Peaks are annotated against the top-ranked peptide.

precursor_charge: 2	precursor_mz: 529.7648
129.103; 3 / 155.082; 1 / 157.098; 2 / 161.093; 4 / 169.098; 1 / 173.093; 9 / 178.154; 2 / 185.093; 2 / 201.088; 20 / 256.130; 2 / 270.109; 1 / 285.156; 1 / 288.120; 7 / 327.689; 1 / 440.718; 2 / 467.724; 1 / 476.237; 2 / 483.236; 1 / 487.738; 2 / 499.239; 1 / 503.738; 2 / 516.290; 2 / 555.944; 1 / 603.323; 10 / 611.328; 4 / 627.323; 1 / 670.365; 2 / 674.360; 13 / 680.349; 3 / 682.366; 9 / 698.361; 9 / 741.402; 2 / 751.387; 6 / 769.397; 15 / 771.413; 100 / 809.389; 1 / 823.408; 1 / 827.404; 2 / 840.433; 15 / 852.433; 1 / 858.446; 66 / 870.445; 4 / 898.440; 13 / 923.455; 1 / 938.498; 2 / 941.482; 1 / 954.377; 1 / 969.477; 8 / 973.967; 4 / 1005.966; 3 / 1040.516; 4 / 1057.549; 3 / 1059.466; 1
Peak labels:
  161.093 y2 +AA
  516.290 y5 +RQA
  603.323 y6 +S
  674.360 y7 +A
  771.413 y8 +P
  858.446 y9 +S
  201.088 b2 +AE
  288.120 b3 +S
  827.404 b8
  898.440 b9 +A
  969.477 b10 +A
  840.433 y9-H2O
  270.109 b3-H2O
  809.389 b8-H2O
  440.718 b9-H2O²⁺
  476.237 b10-H2O²⁺
  173.093 a2
  870.445 a9
  941.482 a10
  157.098 SP-CO internal
  169.098 PA internal
  185.093 SP internal
  256.130 SPA internal
  611.328 PASRQA internal
Match: AESPASRQAAA, very high, 99%
Modified residues: none
Formula: C42H71N15O17
Matched intensity: 77%
Bonds covered: 8 of 10
Protein: Transcriptional repressor p66-alpha (GATAD2A, Q86YP4)
Precursor neutral mass: 1057.515 Da

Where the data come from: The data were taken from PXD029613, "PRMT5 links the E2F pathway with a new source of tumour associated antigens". Organism of origin: Homo sapiens. Sample details: strain: HCT116; material: colon cancer cells. Peptides analyzed as is, no protease digest. MS/MS acquired on Orbitrap Fusion Lumos.